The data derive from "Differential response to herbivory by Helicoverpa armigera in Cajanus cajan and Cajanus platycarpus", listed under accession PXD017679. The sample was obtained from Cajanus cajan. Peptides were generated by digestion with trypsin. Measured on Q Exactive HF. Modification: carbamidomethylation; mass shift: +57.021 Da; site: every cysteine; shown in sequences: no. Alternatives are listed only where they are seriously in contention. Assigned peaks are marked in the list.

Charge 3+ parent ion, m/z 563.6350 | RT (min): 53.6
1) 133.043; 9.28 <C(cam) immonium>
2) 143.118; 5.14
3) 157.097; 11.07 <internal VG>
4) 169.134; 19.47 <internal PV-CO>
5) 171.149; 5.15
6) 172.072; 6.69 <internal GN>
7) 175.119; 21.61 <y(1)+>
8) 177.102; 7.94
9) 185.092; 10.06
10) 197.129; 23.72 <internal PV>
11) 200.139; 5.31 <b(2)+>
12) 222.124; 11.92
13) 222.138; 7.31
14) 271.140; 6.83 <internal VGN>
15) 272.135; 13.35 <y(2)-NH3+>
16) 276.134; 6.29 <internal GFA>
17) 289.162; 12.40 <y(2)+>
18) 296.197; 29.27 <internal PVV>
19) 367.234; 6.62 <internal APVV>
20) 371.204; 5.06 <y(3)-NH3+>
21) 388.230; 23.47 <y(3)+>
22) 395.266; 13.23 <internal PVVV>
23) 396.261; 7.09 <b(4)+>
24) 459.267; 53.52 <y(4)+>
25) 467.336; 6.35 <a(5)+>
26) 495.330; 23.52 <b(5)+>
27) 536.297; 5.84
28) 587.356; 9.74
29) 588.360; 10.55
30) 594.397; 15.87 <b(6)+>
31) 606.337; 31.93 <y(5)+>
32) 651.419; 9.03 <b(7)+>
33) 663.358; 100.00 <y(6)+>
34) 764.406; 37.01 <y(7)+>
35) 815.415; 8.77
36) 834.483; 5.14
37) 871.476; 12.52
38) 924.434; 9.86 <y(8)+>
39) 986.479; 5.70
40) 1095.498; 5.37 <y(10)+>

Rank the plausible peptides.
KAPVVVGNCTGFAVNR
Est. probability: 99%

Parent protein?
Peroxisomal fatty acid beta-oxidation multifunctional protein (KK1_013290, A0A151TIU1), residues 481 to 496.

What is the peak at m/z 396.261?
That's b(4)+ at m/z 396.261, in other words the first 4 residues (KAPV), charge 1+.

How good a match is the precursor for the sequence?
The expected m/z is 563.6349, making the error +0.2 ppm.